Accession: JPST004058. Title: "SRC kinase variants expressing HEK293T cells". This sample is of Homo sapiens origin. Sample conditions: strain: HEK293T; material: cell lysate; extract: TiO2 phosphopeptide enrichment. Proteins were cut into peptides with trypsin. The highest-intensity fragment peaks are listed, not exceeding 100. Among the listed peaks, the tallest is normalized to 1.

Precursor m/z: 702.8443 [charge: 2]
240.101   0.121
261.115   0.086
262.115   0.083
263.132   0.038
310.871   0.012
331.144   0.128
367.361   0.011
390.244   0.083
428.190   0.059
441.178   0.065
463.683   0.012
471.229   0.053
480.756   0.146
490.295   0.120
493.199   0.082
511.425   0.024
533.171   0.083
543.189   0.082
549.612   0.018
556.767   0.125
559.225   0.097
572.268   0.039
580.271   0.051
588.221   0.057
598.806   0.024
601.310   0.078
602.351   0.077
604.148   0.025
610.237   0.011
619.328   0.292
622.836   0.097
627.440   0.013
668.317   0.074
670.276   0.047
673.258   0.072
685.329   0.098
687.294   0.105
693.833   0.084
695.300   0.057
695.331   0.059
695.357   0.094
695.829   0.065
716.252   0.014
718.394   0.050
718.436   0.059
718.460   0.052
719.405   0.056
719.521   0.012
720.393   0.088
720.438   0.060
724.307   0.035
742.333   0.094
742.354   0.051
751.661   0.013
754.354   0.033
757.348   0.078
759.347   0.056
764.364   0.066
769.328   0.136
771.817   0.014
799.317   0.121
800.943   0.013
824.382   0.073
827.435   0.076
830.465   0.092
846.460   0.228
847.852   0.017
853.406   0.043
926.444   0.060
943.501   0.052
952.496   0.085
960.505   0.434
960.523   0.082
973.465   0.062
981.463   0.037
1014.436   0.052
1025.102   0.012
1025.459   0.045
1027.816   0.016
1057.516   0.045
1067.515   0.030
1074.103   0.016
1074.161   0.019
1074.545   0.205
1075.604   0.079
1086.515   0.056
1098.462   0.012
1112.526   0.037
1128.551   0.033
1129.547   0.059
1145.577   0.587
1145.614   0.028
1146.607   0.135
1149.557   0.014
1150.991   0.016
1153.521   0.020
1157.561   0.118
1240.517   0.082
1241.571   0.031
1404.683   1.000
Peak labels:
490.295 → y4+
619.328 → y5+ +E
718.394 → y6+ +V
846.460 → y7+ +Q
960.505 → y8+ +N
480.756 → y8++
1074.545 → y9+ +N
1145.577 → y10+ +A
622.836 → y11++ +V
331.144 → b3+ +C[Carbamidomethyl]VA
559.225 → b5+ +NN
687.294 → b6+ +Q
1129.547 → b10+
601.310 → y5-H2O+
1057.516 → y9-NH3+
1128.551 → y10-NH3+
769.328 → b7-NH3+
1112.526 → b10-NH3+
1241.571 → b11-NH3+
693.833 → precursor-H2O++
1404.683 → precursor+
428.190 → int(ANNQ)
Proposed peptides:
1. C[Carbamidomethyl]VANNQVETLEK	99%
Modifications: carbamidomethylation on C1 | Chemical formula: C57H97N17O22S | Calculated mass: 1403.6715 Da | Cleavages seen: 9 of 11 | Protein match: Leucine-rich PPR motif-containing protein, mitochondrial (LRPPRC, P42704) | Protein's organism: Homo sapiens | Precursor neutral mass: 1403.674 Da